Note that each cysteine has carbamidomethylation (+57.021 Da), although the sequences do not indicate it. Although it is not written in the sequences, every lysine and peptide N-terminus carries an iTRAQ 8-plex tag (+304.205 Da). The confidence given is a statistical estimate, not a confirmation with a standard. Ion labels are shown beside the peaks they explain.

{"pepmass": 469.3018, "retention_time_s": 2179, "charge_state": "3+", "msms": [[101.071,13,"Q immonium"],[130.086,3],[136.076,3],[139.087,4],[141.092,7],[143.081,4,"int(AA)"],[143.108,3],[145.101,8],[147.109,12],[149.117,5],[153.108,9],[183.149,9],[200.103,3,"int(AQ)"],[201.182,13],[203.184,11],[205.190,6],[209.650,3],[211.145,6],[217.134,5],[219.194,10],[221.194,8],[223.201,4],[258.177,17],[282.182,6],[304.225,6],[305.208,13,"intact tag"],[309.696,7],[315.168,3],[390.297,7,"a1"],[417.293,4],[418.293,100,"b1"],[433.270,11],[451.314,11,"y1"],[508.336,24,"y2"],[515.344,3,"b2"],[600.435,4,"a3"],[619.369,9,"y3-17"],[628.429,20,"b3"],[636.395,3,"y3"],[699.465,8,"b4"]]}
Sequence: LPLAAQGK, very strong
Modifications: only the fixed ones
Elemental formula: C50[13C]14H112N16[15N]2O16
Monoisotopic mass: 1404.8914 Da
Precursor error: -5.6 ppm
Stretches of unproven order: none

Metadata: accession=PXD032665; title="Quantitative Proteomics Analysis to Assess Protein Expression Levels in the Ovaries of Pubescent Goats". Organism(s): Capra hircus. Sample details: strain: Anhui white goat; material: ovary; itraq mix: prepubertal and pubertal ovaries. Cleaved with trypsin. The mass spectrometer was Q Exactive HF.